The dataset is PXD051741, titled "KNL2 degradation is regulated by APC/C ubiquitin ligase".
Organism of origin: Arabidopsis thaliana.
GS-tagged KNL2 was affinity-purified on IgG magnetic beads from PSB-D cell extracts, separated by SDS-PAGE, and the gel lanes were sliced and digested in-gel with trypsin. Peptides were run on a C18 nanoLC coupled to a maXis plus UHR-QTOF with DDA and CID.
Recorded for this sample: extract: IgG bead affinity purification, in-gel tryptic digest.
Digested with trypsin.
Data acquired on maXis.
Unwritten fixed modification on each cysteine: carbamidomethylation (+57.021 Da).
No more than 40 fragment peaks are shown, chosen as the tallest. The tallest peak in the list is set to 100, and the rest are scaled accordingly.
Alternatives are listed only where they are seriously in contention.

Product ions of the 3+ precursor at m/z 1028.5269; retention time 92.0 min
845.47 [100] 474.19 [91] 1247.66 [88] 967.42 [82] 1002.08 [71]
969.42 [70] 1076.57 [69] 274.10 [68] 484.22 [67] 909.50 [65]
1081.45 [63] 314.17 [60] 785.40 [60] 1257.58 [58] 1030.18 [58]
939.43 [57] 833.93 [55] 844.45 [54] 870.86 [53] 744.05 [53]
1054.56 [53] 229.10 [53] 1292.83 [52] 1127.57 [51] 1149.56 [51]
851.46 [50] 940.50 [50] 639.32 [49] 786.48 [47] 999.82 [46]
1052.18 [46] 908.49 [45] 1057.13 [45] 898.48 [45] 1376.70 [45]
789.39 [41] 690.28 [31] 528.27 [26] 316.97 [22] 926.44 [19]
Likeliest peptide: QELIWVVGEPVQVLVELANPCCFDLR, probability 60%
Assignments:
y7	967.42
y7^2	484.22
y8	1081.45
b9	1054.56
y20-NH3^2	1149.56
b7-NH3	851.46
b8-NH3	908.49